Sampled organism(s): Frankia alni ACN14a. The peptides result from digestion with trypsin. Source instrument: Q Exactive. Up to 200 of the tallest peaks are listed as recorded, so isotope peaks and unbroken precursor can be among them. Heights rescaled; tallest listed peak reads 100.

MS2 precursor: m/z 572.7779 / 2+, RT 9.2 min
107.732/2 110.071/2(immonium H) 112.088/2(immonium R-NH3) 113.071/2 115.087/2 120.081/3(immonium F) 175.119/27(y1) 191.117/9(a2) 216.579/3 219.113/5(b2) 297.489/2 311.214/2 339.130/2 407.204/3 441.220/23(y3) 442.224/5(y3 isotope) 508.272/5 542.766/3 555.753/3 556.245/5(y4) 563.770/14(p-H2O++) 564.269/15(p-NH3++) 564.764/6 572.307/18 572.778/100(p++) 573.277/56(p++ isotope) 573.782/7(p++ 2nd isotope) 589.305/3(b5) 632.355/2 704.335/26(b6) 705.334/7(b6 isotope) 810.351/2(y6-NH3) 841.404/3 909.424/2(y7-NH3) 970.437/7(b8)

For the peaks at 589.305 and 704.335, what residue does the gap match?
A residue mass of 115.027, that of aspartate (D), matches the observed gap of 115.030.

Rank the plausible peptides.
  AFVRDDHER (near certain, 99%)

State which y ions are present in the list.
y1, y3 and y4.

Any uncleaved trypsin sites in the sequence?
The number of missed sites is 1: after R4.

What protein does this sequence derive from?
ABC Phosphate-transporting ATPase (FRAAL0788, Q0RSK5), residues 209 to 217.

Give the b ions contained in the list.
b2, b5, b6 and b8.